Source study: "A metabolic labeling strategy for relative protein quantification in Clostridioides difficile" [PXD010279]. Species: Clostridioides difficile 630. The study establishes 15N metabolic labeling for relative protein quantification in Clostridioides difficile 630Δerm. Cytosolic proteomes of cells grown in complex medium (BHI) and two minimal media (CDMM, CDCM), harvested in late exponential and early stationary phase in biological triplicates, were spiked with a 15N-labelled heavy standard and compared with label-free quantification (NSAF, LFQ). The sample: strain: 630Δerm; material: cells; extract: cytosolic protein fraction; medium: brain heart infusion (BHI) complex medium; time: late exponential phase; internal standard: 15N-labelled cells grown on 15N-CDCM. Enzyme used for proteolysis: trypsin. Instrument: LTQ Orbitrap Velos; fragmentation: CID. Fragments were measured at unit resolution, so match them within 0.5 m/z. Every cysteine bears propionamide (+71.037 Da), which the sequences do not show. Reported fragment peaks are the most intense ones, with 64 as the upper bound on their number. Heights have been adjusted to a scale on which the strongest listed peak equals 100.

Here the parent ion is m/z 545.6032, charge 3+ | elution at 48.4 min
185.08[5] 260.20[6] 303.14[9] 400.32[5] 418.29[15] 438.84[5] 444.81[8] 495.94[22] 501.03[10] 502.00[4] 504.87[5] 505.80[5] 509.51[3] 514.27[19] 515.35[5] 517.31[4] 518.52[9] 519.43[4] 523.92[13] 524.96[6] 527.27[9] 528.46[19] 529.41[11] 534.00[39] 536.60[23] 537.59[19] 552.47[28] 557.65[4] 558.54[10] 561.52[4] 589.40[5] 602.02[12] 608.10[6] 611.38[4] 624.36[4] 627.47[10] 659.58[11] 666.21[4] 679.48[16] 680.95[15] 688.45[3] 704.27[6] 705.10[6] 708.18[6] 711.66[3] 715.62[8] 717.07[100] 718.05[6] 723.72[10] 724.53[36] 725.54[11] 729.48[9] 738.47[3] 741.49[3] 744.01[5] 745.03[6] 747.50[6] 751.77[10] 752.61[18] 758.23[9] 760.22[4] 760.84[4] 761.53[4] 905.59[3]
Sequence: LADDVLNM(ox)GTAEEIK (very strong, 99%)
Modifications: oxidation on M8 | Monoisotopic mass: 1633.7869 Da | Precursor mass error: +0.5 ppm | Bond coverage: 10 of 14 | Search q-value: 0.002 | Protein match: Phosphoenolpyruvate-protein phosphotransferase (ptsI, Q183J1)
Ions assigned:
  185.08 b2
  260.20 y2
  444.81 b8++
  495.94 y9-H2O++
  504.87 y9++
  514.27 b5
  515.35 b5 isotope
  518.52 y4
  523.92 b10++
  552.47 y10-H2O++
  561.52 y10++
  589.40 y5
  602.02 y11-H2O++
  627.47 b6
  679.48 b13-H2O++
  688.45 b13++
  717.07 y13-H2O++
  741.49 b7
  745.03 b14++
  747.50 y7
  761.53 y14++